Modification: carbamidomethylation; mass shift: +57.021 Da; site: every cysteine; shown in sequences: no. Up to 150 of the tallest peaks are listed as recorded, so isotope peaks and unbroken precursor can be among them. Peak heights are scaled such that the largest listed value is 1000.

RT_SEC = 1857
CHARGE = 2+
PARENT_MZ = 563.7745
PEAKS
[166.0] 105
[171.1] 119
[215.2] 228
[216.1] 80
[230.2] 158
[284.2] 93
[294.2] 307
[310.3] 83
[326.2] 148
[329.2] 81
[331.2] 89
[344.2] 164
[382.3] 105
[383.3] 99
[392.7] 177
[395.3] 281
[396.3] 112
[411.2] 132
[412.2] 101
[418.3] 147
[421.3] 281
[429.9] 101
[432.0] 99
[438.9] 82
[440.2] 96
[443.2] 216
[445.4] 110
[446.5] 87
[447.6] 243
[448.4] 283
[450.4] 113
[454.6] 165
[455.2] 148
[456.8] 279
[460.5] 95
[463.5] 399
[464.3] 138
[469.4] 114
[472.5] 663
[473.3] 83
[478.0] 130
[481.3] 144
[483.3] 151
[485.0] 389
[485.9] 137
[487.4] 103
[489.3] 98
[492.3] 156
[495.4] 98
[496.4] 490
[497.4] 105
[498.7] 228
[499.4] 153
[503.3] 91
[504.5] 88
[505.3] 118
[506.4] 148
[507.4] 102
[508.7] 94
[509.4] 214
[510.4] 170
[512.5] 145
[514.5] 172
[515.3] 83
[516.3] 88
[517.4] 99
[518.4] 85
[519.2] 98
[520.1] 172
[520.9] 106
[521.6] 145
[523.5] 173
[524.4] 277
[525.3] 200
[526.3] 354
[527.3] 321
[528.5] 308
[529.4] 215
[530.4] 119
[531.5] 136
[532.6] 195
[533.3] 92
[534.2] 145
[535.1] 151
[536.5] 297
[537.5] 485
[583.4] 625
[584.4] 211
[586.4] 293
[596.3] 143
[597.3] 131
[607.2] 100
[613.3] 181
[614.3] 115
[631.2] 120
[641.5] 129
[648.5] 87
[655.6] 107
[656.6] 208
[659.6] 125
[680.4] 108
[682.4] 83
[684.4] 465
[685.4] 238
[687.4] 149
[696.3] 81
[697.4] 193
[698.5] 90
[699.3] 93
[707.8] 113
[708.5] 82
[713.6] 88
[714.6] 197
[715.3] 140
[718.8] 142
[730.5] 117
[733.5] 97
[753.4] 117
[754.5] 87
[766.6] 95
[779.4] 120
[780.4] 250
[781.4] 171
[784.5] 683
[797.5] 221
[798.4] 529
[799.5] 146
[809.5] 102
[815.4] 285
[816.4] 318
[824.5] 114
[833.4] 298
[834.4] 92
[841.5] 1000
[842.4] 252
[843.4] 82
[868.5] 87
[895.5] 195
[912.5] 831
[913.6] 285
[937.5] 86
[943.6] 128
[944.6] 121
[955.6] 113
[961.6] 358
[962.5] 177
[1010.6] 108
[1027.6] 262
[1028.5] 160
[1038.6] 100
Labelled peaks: y1 +F (166.0), y2 +K (294.2), y3 +T (395.3), y4 +T (496.4), y5 +S (583.4), y6 +T (684.4), y7 +N (798.4), y8 +N (912.5), b2 +VD (215.2), b3 +N (329.2), b4 +N (443.2), b6 +TS (631.2), b8 +TT (833.4), b9 +K (961.6), b6-18 (613.3), b8-18 (815.4), b8-17 (816.4), y4 13C (497.4), y5 13C (584.4), y6 13C (685.4), y7 13C (799.5), b8 13C (834.4), y8 13C (913.6), b9 13C (962.5)
Ranking: {"VDNNTSTTKF": "99%"}
Modified residues: none; Chemical formula: C47H75N13O19; Error: +3.8 ppm; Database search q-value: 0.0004; From protein: PB1 domain-containing protein (mhp683, Q5ZZM4); Protein positions: 393-402; Peptide ends: one end was not made by the enzyme; Order not shown by the fragments: V1-D2

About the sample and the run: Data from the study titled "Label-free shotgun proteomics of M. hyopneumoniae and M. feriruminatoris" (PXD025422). Species in the dataset: Mesomycoplasma hyopneumoniae 232 and Mycoplasma feriruminatoris. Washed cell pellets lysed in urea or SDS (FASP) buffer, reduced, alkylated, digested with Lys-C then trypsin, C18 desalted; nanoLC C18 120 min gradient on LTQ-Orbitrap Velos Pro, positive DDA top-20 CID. Recorded for this sample: strain: 232; material: cells; medium: Hayflick medium without glucose with 0.5% sodium pyruvate; time: 48 h growth. Digestion protease: trypsin. Instrument used: LTQ Orbitrap Velos. Fragmentation used: CID. MS2 resolution: low (0.5 m/z tolerance).